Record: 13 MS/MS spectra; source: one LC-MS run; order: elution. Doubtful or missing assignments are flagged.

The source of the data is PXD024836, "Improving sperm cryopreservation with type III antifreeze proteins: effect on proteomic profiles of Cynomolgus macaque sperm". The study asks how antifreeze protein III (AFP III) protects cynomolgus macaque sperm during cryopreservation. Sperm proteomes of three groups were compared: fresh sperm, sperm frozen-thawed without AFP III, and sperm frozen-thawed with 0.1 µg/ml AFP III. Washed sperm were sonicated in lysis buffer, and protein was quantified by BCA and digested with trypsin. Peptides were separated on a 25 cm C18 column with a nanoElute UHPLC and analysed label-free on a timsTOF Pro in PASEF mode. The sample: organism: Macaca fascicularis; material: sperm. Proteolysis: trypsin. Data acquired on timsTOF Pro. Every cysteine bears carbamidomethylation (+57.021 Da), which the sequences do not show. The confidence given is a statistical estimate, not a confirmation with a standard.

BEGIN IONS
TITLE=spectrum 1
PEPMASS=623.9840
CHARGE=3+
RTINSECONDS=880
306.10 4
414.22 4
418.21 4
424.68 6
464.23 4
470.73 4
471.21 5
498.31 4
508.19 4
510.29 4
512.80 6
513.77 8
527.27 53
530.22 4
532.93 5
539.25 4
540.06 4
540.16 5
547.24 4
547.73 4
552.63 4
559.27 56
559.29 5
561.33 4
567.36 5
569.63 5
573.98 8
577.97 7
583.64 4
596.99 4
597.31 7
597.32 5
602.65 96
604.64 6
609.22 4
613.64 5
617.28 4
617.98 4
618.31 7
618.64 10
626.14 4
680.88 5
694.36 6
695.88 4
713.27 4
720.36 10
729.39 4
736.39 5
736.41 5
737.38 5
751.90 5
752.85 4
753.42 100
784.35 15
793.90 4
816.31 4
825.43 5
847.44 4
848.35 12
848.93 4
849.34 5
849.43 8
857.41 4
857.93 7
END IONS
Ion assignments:
y_3	418.21
y_4	547.24
y_7	848.35
y_7++	424.68
y_9++	559.27
b_5	567.36
b_7	753.42
y_4-NH3	530.22
y_7-CH4SO	784.35
y_9-CH4SO++	527.27
b_7-NH3	736.39
prec-CH4SO+++	602.65
prec-H2O+++	617.98
prec-NH3+++	618.31
internal PLTVAD	597.32
prec-NH3+++ iso1	618.64
ID: RPLTVADIRPGM(ox)ENER
P(correct): 90%
Could also be: n/a
Theoretical neutral mass: 1868.9527 Da
Bonds covered: 5 of 15

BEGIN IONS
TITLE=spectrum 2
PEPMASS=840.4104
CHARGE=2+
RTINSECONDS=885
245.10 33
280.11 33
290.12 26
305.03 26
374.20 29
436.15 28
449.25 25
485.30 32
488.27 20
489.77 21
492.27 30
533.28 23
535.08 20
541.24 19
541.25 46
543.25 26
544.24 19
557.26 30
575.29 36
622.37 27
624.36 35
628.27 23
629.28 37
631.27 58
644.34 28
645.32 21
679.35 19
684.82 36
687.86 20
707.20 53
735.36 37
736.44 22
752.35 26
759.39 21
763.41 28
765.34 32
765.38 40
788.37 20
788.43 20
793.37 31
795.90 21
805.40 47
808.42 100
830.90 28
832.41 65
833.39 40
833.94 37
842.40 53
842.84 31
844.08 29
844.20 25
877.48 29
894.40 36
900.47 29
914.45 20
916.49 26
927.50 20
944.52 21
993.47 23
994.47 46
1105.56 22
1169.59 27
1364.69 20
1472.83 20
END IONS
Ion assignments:
y_4	541.25
y_6	765.34
y_9	1105.56
b_5	575.29
y_2-NH3	290.12
y_11-NH3++	645.32
prec-CH4SO++	808.42
ID: LM(ox)ISNIVQHSPHCK
P(correct): 60%
Could also be: n/a

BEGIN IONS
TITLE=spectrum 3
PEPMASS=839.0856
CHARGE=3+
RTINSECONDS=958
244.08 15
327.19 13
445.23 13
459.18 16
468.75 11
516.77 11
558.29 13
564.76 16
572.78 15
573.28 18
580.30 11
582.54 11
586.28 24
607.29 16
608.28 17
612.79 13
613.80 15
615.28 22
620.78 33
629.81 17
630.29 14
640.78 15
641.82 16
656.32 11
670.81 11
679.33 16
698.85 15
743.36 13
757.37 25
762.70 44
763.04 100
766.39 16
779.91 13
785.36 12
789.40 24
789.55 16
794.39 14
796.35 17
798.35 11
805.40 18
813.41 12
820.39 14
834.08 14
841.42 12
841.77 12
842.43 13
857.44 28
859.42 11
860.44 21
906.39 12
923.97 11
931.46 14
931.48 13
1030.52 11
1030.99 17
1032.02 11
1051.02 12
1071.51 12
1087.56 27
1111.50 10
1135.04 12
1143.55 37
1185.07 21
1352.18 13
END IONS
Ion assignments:
y_8	789.40
y_9	860.44
y_10	931.48
y_12	1087.56
y_18++	794.39
y_23++	1030.99
y_25++	1143.55
y_25+++	762.70
y_26+++	805.40
b_3	327.19
b_8	857.44
b_12++	586.28
b_14++	679.33
b_16++	743.36
b_26++	1185.07
y_9-H2O	842.43
y_17-NH3++	757.37
y_25-NH3++	1135.04
b_13-H2O++	620.78
b_14-NH3++	670.81
y_25+++ iso1	763.04
ID: TKPQDTVSAGGESVAGVAATSGKPGDK
P(correct): 90%
Could also be: n/a
Theoretical neutral mass: 2514.2562 Da
Bonds covered: 14 of 26

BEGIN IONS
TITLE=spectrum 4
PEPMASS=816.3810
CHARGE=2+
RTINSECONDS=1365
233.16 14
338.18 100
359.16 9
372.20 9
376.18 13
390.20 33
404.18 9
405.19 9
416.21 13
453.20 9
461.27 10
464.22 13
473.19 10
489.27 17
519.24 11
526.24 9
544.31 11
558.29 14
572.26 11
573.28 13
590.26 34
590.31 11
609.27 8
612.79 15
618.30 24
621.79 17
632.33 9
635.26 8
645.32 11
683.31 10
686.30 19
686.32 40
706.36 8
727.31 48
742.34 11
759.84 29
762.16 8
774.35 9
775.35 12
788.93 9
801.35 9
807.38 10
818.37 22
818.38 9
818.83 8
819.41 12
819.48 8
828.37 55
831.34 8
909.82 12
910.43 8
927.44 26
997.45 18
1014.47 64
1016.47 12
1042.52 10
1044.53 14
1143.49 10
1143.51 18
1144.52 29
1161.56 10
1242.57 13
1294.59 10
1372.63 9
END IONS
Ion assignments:
y_2	338.18
y_3	453.20
y_4	590.26
y_5	727.31
y_6	828.37
y_7	927.44
y_7++	464.22
y_8	1014.47
y_9	1143.51
y_9++	572.26
y_10	1242.57
y_10++	621.79
y_11++	686.32
y_12++	759.84
b_3	390.20
b_4	489.27
b_5	618.30
b_9	1042.52
b_11	1294.59
y_8-NH3	997.45
y_10-H2O++	612.79
b_10-H2O	1161.56
a_2	233.16
a_4	461.27
a_5	590.31
prec-H2O++	807.38
internal FEV	376.18
ID: LFEVESVTHHDYR
P(correct): 99%
Could also be: n/a
Theoretical neutral mass: 1630.7740 Da
Bonds covered: 11 of 12

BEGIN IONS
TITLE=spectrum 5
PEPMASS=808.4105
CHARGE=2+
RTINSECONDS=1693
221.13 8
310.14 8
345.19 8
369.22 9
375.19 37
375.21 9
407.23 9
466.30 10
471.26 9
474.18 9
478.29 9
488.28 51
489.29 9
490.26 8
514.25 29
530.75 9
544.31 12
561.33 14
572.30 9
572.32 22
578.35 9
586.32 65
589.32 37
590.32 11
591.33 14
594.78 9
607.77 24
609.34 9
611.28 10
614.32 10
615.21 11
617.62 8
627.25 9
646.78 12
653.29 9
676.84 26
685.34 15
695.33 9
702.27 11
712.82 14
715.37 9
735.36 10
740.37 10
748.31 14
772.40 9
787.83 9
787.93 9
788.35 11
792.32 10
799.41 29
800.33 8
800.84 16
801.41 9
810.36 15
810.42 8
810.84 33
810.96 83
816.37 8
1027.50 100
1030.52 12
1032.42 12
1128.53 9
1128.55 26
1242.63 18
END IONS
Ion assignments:
y_5	586.32
y_7	801.41
y_9	1027.50
y_9++	514.25
y_10	1128.55
y_12++	685.34
b_3	375.19
b_4	488.28
b_5	589.32
b_9	1030.52
y_12-NH3++	676.84
b_4-NH3	471.26
b_5-NH3	572.30
a_5	561.33
prec-H2O++	799.41
ID: FVQLTPESQPQDVK
P(correct): 90%
Could also be: n/a
Theoretical neutral mass: 1614.8253 Da
Bonds covered: 6 of 13

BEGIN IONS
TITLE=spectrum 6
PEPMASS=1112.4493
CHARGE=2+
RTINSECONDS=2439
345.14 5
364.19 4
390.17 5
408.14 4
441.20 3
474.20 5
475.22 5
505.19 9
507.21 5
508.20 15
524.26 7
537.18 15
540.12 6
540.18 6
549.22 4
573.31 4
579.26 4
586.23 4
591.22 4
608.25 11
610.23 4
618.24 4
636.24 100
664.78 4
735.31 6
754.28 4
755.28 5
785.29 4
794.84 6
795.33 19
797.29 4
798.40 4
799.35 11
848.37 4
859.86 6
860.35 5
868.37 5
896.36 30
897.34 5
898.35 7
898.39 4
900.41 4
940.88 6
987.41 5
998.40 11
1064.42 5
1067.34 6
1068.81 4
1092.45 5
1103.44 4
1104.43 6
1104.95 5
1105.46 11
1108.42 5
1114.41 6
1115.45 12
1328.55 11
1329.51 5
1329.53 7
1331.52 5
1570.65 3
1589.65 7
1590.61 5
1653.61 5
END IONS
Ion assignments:
y_7	799.35
y_9	987.41
y_12	1328.55
y_12++	664.78
y_14++	794.84
y_16++	940.88
y_17++	998.40
b_4	507.21
b_5	636.24
b_7	896.36
y_14-H2O	1570.65
b_5-H2O	618.24
a_5	608.25
a_7	868.37
prec-H2O++	1103.44
internal YEP	390.17
internal EDYE	537.18
ID: VEDYEPYPDEGMGYGDYPK
P(correct): 90%
Could also be: n/a
Theoretical neutral mass: 2222.8990 Da
Bonds covered: 7 of 18

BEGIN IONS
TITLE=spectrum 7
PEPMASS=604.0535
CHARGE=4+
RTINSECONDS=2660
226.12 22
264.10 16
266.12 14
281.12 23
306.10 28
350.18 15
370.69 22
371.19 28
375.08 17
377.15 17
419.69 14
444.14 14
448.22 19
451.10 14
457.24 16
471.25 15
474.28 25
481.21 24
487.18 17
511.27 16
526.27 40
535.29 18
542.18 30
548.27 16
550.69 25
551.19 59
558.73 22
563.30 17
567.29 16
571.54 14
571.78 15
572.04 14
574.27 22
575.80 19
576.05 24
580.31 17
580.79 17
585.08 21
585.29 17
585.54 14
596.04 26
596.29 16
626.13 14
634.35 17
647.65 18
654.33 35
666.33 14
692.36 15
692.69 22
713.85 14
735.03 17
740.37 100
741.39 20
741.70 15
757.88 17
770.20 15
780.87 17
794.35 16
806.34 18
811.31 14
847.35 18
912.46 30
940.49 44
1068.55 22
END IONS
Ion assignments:
y_3	474.28
y_5	740.37
y_5++	370.69
y_7	940.49
y_8	1068.55
y_12+++	511.27
y_14++	912.46
y_15+++	654.33
b_9++	574.27
b_13++	780.87
y_8-NH3++	526.27
y_9-NH3++	575.80
y_12-NH3++	757.88
ID: NPQLHYEHQVVQSLHELWR
P(correct): 99%
Could also be: n/a
Theoretical neutral mass: 2412.2087 Da
Bonds covered: 9 of 18

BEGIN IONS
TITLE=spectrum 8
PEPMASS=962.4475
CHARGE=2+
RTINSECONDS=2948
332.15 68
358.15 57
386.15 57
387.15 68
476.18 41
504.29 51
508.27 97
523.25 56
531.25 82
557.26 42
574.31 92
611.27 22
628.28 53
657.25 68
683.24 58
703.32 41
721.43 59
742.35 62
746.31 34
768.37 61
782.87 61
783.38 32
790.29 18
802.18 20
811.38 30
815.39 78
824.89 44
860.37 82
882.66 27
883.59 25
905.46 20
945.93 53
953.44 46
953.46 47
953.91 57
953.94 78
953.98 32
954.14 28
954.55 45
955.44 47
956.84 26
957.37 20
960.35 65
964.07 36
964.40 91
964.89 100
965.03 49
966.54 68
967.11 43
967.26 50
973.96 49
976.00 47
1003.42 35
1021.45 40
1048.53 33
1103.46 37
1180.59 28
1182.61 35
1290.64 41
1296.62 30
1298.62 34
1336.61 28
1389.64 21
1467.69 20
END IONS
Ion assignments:
y_5	574.31
y_8	905.46
y_10	1182.61
y_11	1296.62
b_6	557.26
b_8	742.35
prec-H2O++	953.46
prec-NH3++	953.94
ID: GPSDSIANNYSLMAQDLK
P(correct): 90%
Could also be: n/a
Theoretical neutral mass: 1922.9044 Da
Bonds covered: 5 of 17

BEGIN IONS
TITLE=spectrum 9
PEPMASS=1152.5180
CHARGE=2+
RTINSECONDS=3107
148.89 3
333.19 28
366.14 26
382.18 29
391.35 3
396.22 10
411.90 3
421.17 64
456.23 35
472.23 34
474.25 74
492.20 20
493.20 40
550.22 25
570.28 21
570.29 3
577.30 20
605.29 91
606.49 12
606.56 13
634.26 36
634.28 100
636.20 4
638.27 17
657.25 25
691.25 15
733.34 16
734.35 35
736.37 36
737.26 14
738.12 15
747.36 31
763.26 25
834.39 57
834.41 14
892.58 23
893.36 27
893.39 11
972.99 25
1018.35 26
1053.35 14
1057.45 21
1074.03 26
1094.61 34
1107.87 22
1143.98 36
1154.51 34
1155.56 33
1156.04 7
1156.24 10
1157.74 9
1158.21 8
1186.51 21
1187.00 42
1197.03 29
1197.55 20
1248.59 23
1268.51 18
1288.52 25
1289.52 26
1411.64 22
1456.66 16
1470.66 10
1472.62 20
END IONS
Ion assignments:
y_4	474.25
y_5	634.28
y_6	747.36
y_7	834.39
b_3	421.17
b_4	492.20
b_5	605.29
b_6	733.34
b_10-H2O	1268.51
ID: YEQAIQCYTEAISLCPTEK
P(correct): 90%
Could also be: n/a
Theoretical neutral mass: 2303.0450 Da
Bonds covered: 8 of 18

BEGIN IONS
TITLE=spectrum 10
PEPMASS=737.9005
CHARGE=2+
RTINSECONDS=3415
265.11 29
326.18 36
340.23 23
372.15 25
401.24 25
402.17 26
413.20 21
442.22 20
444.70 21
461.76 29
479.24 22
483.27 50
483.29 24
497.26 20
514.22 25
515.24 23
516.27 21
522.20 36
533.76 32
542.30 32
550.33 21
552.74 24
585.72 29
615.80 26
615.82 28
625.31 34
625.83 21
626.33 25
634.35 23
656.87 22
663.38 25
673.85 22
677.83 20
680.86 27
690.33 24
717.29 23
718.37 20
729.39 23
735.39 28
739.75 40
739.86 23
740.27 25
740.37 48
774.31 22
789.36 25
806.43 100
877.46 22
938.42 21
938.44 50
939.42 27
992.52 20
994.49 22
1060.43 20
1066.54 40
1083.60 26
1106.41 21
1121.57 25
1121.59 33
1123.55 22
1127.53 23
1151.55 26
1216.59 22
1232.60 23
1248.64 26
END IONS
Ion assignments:
y_6	634.35
y_7	735.39
y_8	806.43
y_9	992.52
y_11	1248.64
b_4	483.29
y_7-NH3	718.37
y_11-H2O++	615.82
prec-NH3++	729.39
ID: ILQQWATSLVGMK
P(correct): 90%
Could also be: n/a
Theoretical neutral mass: 1473.8014 Da
Bonds covered: 5 of 12

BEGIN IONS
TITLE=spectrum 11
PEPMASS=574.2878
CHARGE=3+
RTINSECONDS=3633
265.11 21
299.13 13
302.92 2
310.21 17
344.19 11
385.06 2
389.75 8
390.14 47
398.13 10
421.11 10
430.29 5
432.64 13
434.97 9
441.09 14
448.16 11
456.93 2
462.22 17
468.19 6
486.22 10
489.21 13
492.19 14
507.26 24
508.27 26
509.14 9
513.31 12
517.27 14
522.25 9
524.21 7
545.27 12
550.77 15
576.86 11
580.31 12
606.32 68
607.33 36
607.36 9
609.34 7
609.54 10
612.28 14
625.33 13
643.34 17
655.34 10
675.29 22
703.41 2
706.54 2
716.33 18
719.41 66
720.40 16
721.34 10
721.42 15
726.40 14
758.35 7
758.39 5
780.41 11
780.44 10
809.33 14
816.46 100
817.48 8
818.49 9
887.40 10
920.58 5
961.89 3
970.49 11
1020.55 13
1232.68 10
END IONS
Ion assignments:
y_4	507.26
y_6	719.41
y_7	816.46
b_3	390.14
b_4	489.21
b_8-H2O	887.40
ID: TQCVPATFPLVFNAR
P(correct): 90%
Could also be: n/a
Theoretical neutral mass: 1719.8767 Da
Bonds covered: 5 of 14

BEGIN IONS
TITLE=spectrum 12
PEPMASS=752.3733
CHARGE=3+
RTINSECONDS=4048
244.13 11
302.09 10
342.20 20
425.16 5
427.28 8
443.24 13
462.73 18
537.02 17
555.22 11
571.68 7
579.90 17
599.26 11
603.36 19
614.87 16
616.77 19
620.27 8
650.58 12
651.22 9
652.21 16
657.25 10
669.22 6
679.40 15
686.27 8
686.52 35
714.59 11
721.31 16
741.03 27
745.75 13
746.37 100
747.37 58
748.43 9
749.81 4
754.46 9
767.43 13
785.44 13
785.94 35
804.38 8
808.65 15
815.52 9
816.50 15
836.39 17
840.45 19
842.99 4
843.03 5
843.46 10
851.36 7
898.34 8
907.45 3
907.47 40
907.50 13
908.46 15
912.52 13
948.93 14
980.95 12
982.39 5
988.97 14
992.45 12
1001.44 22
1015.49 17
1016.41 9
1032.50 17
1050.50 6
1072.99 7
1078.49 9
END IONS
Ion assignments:
y_5	603.36
y_7	815.52
y_11++	614.87
y_12++	679.40
y_14++	785.44
y_16++	907.47
b_6	686.27
b_8	898.34
y_8-H2O	912.52
b_4-NH3	425.16
prec-H2O+++	746.37
internal LVE	342.20
ID: QPSEEDPDEGIKDLVEITLK
P(correct): 90%
Could also be: n/a
Theoretical neutral mass: 2254.1216 Da
Bonds covered: 6 of 19

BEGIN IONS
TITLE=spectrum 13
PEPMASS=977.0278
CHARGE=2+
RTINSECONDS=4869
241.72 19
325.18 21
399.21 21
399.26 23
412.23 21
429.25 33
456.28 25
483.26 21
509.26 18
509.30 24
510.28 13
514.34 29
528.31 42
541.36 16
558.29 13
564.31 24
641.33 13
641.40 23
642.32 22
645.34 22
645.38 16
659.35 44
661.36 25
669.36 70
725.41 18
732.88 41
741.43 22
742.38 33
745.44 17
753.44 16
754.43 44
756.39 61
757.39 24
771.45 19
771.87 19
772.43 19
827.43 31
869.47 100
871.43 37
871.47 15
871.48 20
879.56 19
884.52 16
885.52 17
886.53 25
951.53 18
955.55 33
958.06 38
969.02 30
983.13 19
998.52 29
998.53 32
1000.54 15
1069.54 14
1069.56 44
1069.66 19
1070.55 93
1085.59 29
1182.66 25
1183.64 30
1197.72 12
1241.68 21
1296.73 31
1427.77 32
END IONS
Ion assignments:
y_3	412.23
y_6	669.36
y_7	756.39
y_8	869.47
y_9	998.53
y_10	1069.56
y_11	1182.66
b_4	456.28
b_7	771.45
b_8	884.52
b_9	955.55
b_3-H2O	325.18
b_5-H2O	509.30
b_5-NH3	510.28
b_6-NH3	641.33
b_7-H2O	753.44
internal LAML	429.25
ID: LTQLAMLLAEISSVAHQK
P(correct): 90%
Could also be: n/a
Theoretical neutral mass: 1952.0765 Da
Bonds covered: 8 of 17